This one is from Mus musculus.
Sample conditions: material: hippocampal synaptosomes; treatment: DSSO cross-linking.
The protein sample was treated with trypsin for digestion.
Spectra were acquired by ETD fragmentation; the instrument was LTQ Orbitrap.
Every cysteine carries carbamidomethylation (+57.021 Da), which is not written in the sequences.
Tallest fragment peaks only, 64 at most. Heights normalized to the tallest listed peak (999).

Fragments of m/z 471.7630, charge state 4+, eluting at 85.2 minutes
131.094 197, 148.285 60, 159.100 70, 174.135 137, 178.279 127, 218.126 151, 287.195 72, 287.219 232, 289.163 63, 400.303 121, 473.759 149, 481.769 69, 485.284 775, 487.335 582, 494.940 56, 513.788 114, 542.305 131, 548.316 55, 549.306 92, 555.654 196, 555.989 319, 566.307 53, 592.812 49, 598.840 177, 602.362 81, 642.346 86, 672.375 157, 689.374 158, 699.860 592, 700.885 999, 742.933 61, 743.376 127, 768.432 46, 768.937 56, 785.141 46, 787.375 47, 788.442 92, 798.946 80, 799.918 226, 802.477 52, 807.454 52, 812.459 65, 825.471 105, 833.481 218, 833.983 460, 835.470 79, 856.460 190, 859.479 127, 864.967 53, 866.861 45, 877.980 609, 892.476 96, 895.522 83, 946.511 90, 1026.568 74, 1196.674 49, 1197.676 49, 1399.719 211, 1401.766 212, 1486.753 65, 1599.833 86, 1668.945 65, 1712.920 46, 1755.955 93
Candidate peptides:
* RILSDVTHSAVFGVPASK [0.99]
Modifications: none
Calculated mass: 1883.0265 Da
Precursor error: -1.9 ppm
Bond coverage: 16 of 17
Protein's organism: Mus musculus
What each peak is:
  131.09 z1
  174.14 c1
  218.13 z2
  287.22 c2
  289.16 z3
  400.30 c3
  473.76 z10++
  485.28 z5
  487.34 c4
  513.79 c9++
  542.31 z6
  549.31 c10++
  592.81 z12++
  598.84 c11++
  602.36 c5
  642.35 z13++
  672.38 c12++
  689.37 z7
  699.86 z14++
  700.89 c13++
  743.38 z15++
  788.44 z8
  798.95 c15++
  799.92 z16++
  802.48 c7
  856.46 z17++
  859.48 z9
  877.98 c17++
  946.51 z10
  1026.57 c9
  1196.67 c11
  1197.68 c11 iso1
  1399.72 z14+H
  1486.75 z15+H
  1599.83 z16+H
  1712.92 z17+H